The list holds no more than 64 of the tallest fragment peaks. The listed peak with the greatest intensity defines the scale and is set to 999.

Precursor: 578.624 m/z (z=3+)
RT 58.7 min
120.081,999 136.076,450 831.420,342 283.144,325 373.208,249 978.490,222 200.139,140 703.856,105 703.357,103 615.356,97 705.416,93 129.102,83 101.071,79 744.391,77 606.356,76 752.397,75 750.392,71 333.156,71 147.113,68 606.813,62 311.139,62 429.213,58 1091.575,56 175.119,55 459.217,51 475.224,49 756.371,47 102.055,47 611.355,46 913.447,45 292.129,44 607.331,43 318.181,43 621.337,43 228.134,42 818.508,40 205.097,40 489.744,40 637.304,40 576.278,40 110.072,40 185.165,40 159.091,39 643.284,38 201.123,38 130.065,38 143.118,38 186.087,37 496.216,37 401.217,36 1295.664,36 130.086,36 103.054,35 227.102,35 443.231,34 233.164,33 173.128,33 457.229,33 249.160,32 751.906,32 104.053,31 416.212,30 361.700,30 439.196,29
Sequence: FYQGFLFSEKPEKN
Estimated probability: 99%
Mods: none | Share of listed intensity explained: 63% | Backbone bonds with an ion: 8 of 13 | Protein match: DNA-dependent protein kinase catalytic subunit (PRKDC, P78527) | Residues: 1961-1974 | Species: Homo sapiens | Neutral mass: 1732.850 Da | Stretches of unproven order: F1-Y2, K10-N14
Fragment assignments:
ion	m/z
imm. Q	101.071
imm. E	102.055
imm. F	120.081
imm. Y	136.076
QG internal	186.087
GF internal	205.097
PE internal	227.102
a2+	283.144
YQ internal	292.129
b2+	311.139
GFL internal	318.181
QGF internal	333.156
y7++	416.212
b3+	439.196
y8++	489.744
b4+	496.216
y5+	615.356
b5+	643.284
y12-H2O++	703.357
y12-NH3++	703.856
y6+	744.391
b6+	756.371
y7+	831.420
y8+	978.490
y9+	1091.575
y11+	1295.664

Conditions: Organism of origin: Homo sapiens. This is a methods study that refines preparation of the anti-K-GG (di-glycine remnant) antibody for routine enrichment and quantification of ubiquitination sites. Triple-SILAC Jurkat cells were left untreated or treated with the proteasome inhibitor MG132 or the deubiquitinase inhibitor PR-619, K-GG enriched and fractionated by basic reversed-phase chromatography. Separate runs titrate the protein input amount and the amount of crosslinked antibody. Sample details: extract: K-GG peptide immunoprecipitation; dose: 15 mg protein input. These are HCD spectra.